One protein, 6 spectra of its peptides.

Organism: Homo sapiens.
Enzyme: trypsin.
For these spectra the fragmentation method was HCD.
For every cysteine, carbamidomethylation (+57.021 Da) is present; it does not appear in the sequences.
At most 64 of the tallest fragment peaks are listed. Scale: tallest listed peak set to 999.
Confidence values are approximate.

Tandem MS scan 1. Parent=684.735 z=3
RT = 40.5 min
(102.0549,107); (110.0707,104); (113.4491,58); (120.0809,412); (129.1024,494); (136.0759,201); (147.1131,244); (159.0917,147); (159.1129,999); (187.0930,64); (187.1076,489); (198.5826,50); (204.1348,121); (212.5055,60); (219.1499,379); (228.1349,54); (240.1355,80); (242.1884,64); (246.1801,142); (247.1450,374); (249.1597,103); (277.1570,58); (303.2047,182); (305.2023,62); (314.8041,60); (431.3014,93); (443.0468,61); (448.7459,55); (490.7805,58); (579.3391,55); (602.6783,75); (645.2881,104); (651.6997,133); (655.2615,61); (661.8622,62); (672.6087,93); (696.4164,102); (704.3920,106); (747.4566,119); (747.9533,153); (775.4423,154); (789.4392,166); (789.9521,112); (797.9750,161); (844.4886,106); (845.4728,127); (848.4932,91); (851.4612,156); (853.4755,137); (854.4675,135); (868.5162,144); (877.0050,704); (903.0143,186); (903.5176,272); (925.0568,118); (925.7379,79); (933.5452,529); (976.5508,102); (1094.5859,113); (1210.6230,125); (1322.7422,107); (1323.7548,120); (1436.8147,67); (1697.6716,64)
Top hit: SVIGTTFEGRAIYLLKVGK [0.99]
Interpreted peaks:
(102.0549,107) [imm(E)]; (110.0707,104) [?]; (113.4491,58) [?]; (120.0809,412) [imm(F)]; (129.1024,494) [y1-H2O]; (136.0759,201) [imm(Y)]; (147.1131,244) [y1]; (159.0917,147) [?]; (159.1129,999) [a2]; (187.0930,64) [?]; (187.1076,489) [b2]; (198.5826,50) [?]; (204.1348,121) [y2]; (212.5055,60) [?]; (219.1499,379) [?]; (228.1349,54) [?]; (240.1355,80) [?]; (242.1884,64) [int(LK)]; (246.1801,142) [?]; (247.1450,374) [?]; (249.1597,103) [int(IY-CO)]; (277.1570,58) [int(IY)]; (303.2047,182) [y3]; (305.2023,62) [?]; (314.8041,60) [?]; (431.3014,93) [y4]; (443.0468,61) [?]; (448.7459,55) [?]; (490.7805,58) [?]; (579.3391,55) [?]; (602.6783,75) [?]; (645.2881,104) [?]; (651.6997,133) [?]; (655.2615,61) [?]; (661.8622,62) [?]; (672.6087,93) [?]; (696.4164,102) [?]; (704.3920,106) [?]; (747.4566,119) [y13 2+]; (747.9533,153) [y13 2+ iso1]; (775.4423,154) [?]; (789.4392,166) [?]; (789.9521,112) [?]; (797.9750,161) [y14 2+]; (844.4886,106) [?]; (845.4728,127) [?]; (848.4932,91) [y15 2+]; (851.4612,156) [?]; (853.4755,137) [?]; (854.4675,135) [?]; (868.5162,144) [?]; (877.0050,704) [y16 2+]; (903.0143,186) [?]; (903.5176,272) [?]; (925.0568,118) [?]; (925.7379,79) [?]; (933.5452,529) [y17 2+]; (976.5508,102) [?]; (1094.5859,113) [?]; (1210.6230,125) [?]; (1322.7422,107) [?]; (1323.7548,120) [?]; (1436.8147,67) [?]; (1697.6716,64) [?]

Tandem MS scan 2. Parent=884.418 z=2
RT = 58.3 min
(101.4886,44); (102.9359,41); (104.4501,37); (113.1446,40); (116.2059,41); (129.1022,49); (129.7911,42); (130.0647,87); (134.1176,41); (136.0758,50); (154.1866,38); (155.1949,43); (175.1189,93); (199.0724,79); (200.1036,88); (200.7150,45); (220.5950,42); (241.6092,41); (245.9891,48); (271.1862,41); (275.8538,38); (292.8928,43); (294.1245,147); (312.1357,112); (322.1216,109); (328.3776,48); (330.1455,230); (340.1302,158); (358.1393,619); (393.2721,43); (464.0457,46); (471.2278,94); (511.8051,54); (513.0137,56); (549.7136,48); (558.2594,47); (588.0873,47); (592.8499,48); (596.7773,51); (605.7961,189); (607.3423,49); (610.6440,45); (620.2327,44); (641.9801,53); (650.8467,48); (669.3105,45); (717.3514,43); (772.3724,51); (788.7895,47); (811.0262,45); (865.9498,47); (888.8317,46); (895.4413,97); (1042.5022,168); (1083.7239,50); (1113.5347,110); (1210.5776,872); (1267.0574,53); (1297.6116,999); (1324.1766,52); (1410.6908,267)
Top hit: [Acetyl]-EWISPAFCQWFVR [0.99]
Interpreted peaks:
(101.4886,44) [?]; (102.9359,41) [?]; (104.4501,37) [?]; (113.1446,40) [?]; (116.2059,41) [?]; (129.1022,49) [?]; (129.7911,42) [?]; (130.0647,87) [?]; (134.1176,41) [?]; (136.0758,50) [?]; (154.1866,38) [?]; (155.1949,43) [?]; (175.1189,93) [y1]; (199.0724,79) [?]; (200.1036,88) [?]; (200.7150,45) [?]; (220.5950,42) [?]; (241.6092,41) [?]; (245.9891,48) [?]; (271.1862,41) [?]; (275.8538,38) [?]; (292.8928,43) [?]; (294.1245,147) [?]; (312.1357,112) [?]; (322.1216,109) [?]; (328.3776,48) [?]; (330.1455,230) [a2]; (340.1302,158) [b2-H2O]; (358.1393,619) [b2]; (393.2721,43) [?]; (464.0457,46) [?]; (471.2278,94) [b3]; (511.8051,54) [?]; (513.0137,56) [?]; (549.7136,48) [?]; (558.2594,47) [b4]; (588.0873,47) [?]; (592.8499,48) [?]; (596.7773,51) [?]; (605.7961,189) [y9 2+]; (607.3423,49) [y4]; (610.6440,45) [?]; (620.2327,44) [?]; (641.9801,53) [?]; (650.8467,48) [?]; (669.3105,45) [?]; (717.3514,43) [?]; (772.3724,51) [?]; (788.7895,47) [?]; (811.0262,45) [?]; (865.9498,47) [?]; (888.8317,46) [?]; (895.4413,97) [y6]; (1042.5022,168) [y7]; (1083.7239,50) [?]; (1113.5347,110) [y8]; (1210.5776,872) [y9]; (1267.0574,53) [?]; (1297.6116,999) [y10]; (1324.1766,52) [?]; (1410.6908,267) [y11]

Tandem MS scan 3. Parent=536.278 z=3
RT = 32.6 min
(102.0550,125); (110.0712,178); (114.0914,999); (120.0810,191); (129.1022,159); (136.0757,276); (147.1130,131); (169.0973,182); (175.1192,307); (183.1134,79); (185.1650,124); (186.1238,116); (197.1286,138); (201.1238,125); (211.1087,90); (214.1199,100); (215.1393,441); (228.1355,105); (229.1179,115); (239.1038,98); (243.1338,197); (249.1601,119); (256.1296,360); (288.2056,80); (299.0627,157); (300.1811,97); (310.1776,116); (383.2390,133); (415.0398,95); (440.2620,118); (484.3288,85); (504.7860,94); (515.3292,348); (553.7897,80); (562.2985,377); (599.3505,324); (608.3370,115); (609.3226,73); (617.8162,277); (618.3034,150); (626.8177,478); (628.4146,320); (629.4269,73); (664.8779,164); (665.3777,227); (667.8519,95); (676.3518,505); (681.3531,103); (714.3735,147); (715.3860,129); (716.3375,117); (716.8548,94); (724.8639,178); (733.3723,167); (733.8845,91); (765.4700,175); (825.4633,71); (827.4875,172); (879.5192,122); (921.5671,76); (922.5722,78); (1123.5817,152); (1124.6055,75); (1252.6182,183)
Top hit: [Acetyl]-VNVEDENHINIIR [0.99]
Interpreted peaks:
(102.0550,125) [imm(E)]; (110.0712,178) [imm(H)]; (114.0914,999) [a1]; (120.0810,191) [?]; (129.1022,159) [?]; (136.0757,276) [?]; (147.1130,131) [?]; (169.0973,182) [?]; (175.1192,307) [y1]; (183.1134,79) [?]; (185.1650,124) [?]; (186.1238,116) [int(NV-CO)]; (197.1286,138) [?]; (201.1238,125) [int(VE-CO)]; (211.1087,90) [int(VE-H2O)]; (214.1199,100) [int(NV)]; (215.1393,441) [?]; (228.1355,105) [a2]; (229.1179,115) [int(VE)]; (239.1038,98) [b2-NH3]; (243.1338,197) [?]; (249.1601,119) [?]; (256.1296,360) [b2]; (288.2056,80) [y2]; (299.0627,157) [?]; (300.1811,97) [?]; (310.1776,116) [?]; (383.2390,133) [y6 2+]; (415.0398,95) [?]; (440.2620,118) [y7 2+]; (484.3288,85) [?]; (504.7860,94) [y8 2+]; (515.3292,348) [y4]; (553.7897,80) [y9-NH3 2+]; (562.2985,377) [y9 2+]; (599.3505,324) [?]; (608.3370,115) [?]; (609.3226,73) [?]; (617.8162,277) [y10-H2O 2+]; (618.3034,150) [y10-NH3 2+]; (626.8177,478) [y10 2+]; (628.4146,320) [y5]; (629.4269,73) [?]; (664.8779,164) [?]; (665.3777,227) [?]; (667.8519,95) [y11-NH3 2+]; (676.3518,505) [y11 2+]; (681.3531,103) [?]; (714.3735,147) [?]; (715.3860,129) [?]; (716.3375,117) [?]; (716.8548,94) [b12 2+]; (724.8639,178) [y12-NH3 2+]; (733.3723,167) [y12 2+]; (733.8845,91) [?]; (765.4700,175) [y6]; (825.4633,71) [?]; (827.4875,172) [?]; (879.5192,122) [y7]; (921.5671,76) [?]; (922.5722,78) [?]; (1123.5817,152) [y9]; (1124.6055,75) [?]; (1252.6182,183) [y10]

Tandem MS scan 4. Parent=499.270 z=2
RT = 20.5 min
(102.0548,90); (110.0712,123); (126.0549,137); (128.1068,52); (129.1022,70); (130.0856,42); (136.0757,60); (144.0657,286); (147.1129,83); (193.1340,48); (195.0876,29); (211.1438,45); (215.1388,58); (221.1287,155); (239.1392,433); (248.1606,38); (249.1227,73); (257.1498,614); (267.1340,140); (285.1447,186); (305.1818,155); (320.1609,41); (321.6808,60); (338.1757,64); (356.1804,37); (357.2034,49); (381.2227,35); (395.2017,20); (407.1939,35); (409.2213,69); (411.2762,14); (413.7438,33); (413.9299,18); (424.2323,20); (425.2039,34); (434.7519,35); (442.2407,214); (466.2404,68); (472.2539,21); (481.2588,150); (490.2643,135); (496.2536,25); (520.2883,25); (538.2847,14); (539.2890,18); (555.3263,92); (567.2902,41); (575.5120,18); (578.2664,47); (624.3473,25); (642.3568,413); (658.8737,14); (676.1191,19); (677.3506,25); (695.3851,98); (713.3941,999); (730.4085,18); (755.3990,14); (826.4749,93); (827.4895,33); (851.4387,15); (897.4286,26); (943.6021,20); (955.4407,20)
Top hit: [Acetyl]-ELASLHGTK [0.99]
Interpreted peaks:
(102.0548,90) [imm(E)]; (110.0712,123) [imm(H)]; (126.0549,137) [?]; (128.1068,52) [?]; (129.1022,70) [y1-H2O]; (130.0856,42) [y1-NH3]; (136.0757,60) [?]; (144.0657,286) [a1]; (147.1129,83) [y1]; (193.1340,48) [?]; (195.0876,29) [int(HG)]; (211.1438,45) [?]; (215.1388,58) [?]; (221.1287,155) [?]; (239.1392,433) [?]; (248.1606,38) [y2]; (249.1227,73) [?]; (257.1498,614) [a2]; (267.1340,140) [b2-H2O]; (285.1447,186) [b2]; (305.1818,155) [y3]; (320.1609,41) [?]; (321.6808,60) [y6 2+]; (338.1757,64) [?]; (356.1804,37) [b3]; (357.2034,49) [y7 2+]; (381.2227,35) [?]; (395.2017,20) [int(SLHG)]; (407.1939,35) [?]; (409.2213,69) [int(ASLH)]; (411.2762,14) [?]; (413.7438,33) [y8 2+]; (413.9299,18) [?]; (424.2323,20) [y4-H2O]; (425.2039,34) [b4-H2O]; (434.7519,35) [?]; (442.2407,214) [y4]; (466.2404,68) [?]; (472.2539,21) [?]; (481.2588,150) [?]; (490.2643,135) [prec-H2O 2+]; (496.2536,25) [?]; (520.2883,25) [?]; (538.2847,14) [b5-H2O]; (539.2890,18) [?]; (555.3263,92) [y5]; (567.2902,41) [?]; (575.5120,18) [?]; (578.2664,47) [?]; (624.3473,25) [y6-H2O]; (642.3568,413) [y6]; (658.8737,14) [?]; (676.1191,19) [?]; (677.3506,25) [?]; (695.3851,98) [y7-H2O]; (713.3941,999) [y7]; (730.4085,18) [?]; (755.3990,14) [?]; (826.4749,93) [y8]; (827.4895,33) [?]; (851.4387,15) [?]; (897.4286,26) [?]; (943.6021,20) [?]; (955.4407,20) [?]

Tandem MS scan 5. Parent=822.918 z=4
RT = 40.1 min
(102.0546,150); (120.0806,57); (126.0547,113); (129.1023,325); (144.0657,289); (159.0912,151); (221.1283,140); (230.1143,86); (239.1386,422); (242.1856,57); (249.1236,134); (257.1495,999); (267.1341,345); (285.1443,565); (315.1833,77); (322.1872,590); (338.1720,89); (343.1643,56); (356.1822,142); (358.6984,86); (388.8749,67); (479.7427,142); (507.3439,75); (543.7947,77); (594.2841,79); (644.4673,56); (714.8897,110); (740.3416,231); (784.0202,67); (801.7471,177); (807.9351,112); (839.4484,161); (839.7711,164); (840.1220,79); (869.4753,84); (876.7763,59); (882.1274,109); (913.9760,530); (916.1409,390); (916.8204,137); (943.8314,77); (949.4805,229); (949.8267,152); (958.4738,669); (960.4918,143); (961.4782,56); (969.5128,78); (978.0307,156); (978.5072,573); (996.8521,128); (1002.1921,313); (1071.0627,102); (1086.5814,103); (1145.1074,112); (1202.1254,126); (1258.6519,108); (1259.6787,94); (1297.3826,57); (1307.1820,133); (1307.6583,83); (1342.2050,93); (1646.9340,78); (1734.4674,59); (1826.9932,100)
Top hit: [Acetyl]-ELASTTQIDFWKPDSVTQIKPHSTVDFR [0.99]
Interpreted peaks:
(102.0546,150) [imm(E)]; (120.0806,57) [imm(F)]; (126.0547,113) [?]; (129.1023,325) [?]; (144.0657,289) [a1]; (159.0912,151) [imm(W)]; (221.1283,140) [?]; (230.1143,86) [int(TQ)]; (239.1386,422) [?]; (242.1856,57) [int(IK)]; (249.1236,134) [?]; (257.1495,999) [a2]; (267.1341,345) [b2-H2O]; (285.1443,565) [b2]; (315.1833,77) [int(WK)]; (322.1872,590) [y2]; (338.1720,89) [b3-H2O]; (343.1643,56) [?]; (356.1822,142) [b3]; (358.6984,86) [?]; (388.8749,67) [?]; (479.7427,142) [y8 2+]; (507.3439,75) [?]; (543.7947,77) [y9 2+]; (594.2841,79) [?]; (644.4673,56) [?]; (714.8897,110) [y12 2+]; (740.3416,231) [?]; (784.0202,67) [?]; (801.7471,177) [y20 3+]; (807.9351,112) [y14 2+]; (839.4484,161) [y21 3+]; (839.7711,164) [?]; (840.1220,79) [?]; (869.4753,84) [?]; (876.7763,59) [?]; (882.1274,109) [y22 3+]; (913.9760,530) [y16 2+]; (916.1409,390) [?]; (916.8204,137) [?]; (943.8314,77) [?]; (949.4805,229) [y24 3+]; (949.8267,152) [?]; (958.4738,669) [y8]; (960.4918,143) [?]; (961.4782,56) [?]; (969.5128,78) [y17-NH3 2+]; (978.0307,156) [y17 2+]; (978.5072,573) [y25 3+]; (996.8521,128) [?]; (1002.1921,313) [y26 3+]; (1071.0627,102) [y18 2+]; (1086.5814,103) [y9]; (1145.1074,112) [?]; (1202.1254,126) [y20 2+]; (1258.6519,108) [y21 2+]; (1259.6787,94) [?]; (1297.3826,57) [?]; (1307.1820,133) [?]; (1307.6583,83) [?]; (1342.2050,93) [?]; (1646.9340,78) [?]; (1734.4674,59) [?]; (1826.9932,100) [?]

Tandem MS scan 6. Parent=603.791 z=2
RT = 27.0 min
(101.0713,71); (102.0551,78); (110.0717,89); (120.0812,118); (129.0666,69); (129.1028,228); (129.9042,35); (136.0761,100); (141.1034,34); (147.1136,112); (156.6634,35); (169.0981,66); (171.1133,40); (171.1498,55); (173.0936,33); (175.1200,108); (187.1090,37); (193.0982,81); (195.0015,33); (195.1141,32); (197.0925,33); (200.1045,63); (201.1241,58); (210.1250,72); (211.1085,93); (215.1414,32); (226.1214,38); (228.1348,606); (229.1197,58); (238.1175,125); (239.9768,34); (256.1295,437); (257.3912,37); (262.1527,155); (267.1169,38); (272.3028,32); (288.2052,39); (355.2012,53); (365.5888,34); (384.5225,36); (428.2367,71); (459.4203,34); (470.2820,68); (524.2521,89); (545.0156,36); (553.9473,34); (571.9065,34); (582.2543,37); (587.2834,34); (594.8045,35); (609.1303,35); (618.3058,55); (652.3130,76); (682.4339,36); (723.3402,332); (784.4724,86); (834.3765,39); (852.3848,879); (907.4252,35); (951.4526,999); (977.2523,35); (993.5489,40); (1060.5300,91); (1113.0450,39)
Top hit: [Acetyl]-NVVEAQFDSR [0.99]
Interpreted peaks:
(101.0713,71) [imm(Q)]; (102.0551,78) [imm(E)]; (110.0717,89) [?]; (120.0812,118) [imm(F)]; (129.0666,69) [a1]; (129.1028,228) [?]; (129.9042,35) [?]; (136.0761,100) [?]; (141.1034,34) [?]; (147.1136,112) [?]; (156.6634,35) [?]; (169.0981,66) [?]; (171.1133,40) [?]; (171.1498,55) [?]; (173.0936,33) [?]; (175.1200,108) [y1]; (187.1090,37) [?]; (193.0982,81) [?]; (195.0015,33) [?]; (195.1141,32) [?]; (197.0925,33) [?]; (200.1045,63) [int(AQ)]; (201.1241,58) [int(VE-CO)]; (210.1250,72) [?]; (211.1085,93) [int(VE-H2O)]; (215.1414,32) [?]; (226.1214,38) [?]; (228.1348,606) [a2]; (229.1197,58) [int(VE)]; (238.1175,125) [b2-H2O]; (239.9768,34) [?]; (256.1295,437) [b2]; (257.3912,37) [?]; (262.1527,155) [y2]; (267.1169,38) [?]; (272.3028,32) [?]; (288.2052,39) [?]; (355.2012,53) [b3]; (365.5888,34) [?]; (384.5225,36) [?]; (428.2367,71) [?]; (459.4203,34) [?]; (470.2820,68) [?]; (524.2521,89) [y4]; (545.0156,36) [?]; (553.9473,34) [?]; (571.9065,34) [?]; (582.2543,37) [?]; (587.2834,34) [?]; (594.8045,35) [?]; (609.1303,35) [?]; (618.3058,55) [?]; (652.3130,76) [y5]; (682.4339,36) [?]; (723.3402,332) [y6]; (784.4724,86) [?]; (834.3765,39) [y7-H2O]; (852.3848,879) [y7]; (907.4252,35) [?]; (951.4526,999) [y8]; (977.2523,35) [?]; (993.5489,40) [?]; (1060.5300,91) [?]; (1113.0450,39) [?]

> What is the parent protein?
Carboxypeptidase B (CPB1, P15086).

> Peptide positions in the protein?
VNVEDENHINIIR (30-42), ELASTTQIDFWKPDSVTQIKPHSTVDFR (43-70), NVVEAQFDSR (99-108), SVIGTTFEGRAIYLLKVGK (143-161), EWISPAFCQWFVR (179-191), ELASLHGTK (337-345).

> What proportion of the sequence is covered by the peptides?
92 of 417 residues (22%).